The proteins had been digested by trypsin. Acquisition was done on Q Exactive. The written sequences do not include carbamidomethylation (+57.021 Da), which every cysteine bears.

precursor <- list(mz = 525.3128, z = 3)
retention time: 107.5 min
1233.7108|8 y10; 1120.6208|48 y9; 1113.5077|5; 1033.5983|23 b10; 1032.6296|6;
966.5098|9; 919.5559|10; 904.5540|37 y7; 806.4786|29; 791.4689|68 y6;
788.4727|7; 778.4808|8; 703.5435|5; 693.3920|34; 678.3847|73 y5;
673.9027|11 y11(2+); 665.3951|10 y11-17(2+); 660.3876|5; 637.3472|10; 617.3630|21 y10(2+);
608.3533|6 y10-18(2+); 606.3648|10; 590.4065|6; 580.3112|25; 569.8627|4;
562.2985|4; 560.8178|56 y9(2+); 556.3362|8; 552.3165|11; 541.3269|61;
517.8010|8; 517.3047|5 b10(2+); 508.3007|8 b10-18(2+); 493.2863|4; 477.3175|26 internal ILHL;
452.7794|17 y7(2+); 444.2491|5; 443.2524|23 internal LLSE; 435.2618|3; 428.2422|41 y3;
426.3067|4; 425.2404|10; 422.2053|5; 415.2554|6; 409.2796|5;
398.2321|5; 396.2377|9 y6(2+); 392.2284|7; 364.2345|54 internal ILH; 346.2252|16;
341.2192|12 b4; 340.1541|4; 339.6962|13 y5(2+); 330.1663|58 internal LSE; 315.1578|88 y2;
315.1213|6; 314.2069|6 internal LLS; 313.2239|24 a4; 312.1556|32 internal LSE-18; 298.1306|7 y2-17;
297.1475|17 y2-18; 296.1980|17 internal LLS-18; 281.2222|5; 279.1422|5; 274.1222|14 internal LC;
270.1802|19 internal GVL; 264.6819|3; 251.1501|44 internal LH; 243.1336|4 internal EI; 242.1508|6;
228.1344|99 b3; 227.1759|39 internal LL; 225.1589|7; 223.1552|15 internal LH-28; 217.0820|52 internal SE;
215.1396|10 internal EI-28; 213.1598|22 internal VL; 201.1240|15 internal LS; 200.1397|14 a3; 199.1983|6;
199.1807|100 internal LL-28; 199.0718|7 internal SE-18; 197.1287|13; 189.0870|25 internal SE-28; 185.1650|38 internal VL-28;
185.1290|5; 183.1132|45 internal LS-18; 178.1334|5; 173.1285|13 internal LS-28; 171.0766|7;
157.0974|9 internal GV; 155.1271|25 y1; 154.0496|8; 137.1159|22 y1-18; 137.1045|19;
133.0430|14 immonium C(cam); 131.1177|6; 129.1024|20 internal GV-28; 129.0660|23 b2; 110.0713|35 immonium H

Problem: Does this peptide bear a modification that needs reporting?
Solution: Reportable modification: yes; a heavy SILAC label on K14.

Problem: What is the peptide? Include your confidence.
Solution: AGVLLSEILHLLCK(+8.01) [99%]

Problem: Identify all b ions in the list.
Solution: b2, b3, b4 and b10.